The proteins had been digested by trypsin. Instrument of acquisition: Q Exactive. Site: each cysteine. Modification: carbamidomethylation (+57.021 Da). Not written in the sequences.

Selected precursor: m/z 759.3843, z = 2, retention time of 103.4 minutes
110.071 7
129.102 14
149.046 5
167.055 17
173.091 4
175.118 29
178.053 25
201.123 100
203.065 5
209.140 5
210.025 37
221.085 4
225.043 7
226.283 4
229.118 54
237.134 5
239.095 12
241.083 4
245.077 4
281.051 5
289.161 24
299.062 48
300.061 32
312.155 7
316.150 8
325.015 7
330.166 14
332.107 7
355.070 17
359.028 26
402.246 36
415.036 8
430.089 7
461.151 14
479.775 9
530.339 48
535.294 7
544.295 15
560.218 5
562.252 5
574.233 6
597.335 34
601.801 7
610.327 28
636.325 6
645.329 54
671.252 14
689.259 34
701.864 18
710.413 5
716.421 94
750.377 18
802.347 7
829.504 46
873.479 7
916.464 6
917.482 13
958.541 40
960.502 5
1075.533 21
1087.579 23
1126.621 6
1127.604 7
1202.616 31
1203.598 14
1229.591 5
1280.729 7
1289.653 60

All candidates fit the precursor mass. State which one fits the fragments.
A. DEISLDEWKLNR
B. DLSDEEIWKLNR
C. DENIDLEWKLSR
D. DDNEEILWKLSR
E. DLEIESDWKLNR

B fits best. Matching b and y ions: 10 for A, 21 for B, 3 for C, 2 for D and 11 for E.

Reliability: high
Peak assignments:
y1 175.118
a2 201.123
internal SD 203.065
b2 229.118
internal DE 245.077
y2 289.161
b3 316.150
internal SDE 332.107
y3 402.246
internal SDEE 461.151
y7²⁺ 479.775
y4 530.339
y8-H2O²⁺ 535.294
y8²⁺ 544.295
b5 560.218
y9²⁺ 601.801
y10-H2O²⁺ 636.325
y10²⁺ 645.329
b6-H2O 671.252
b6 689.259
y11²⁺ 701.864
y5 716.421
prec-H2O²⁺ 750.377
b7 802.347
y6 829.504
y7 958.541
y8 1087.579
y9 1202.616
b10 1229.591
y10 1289.653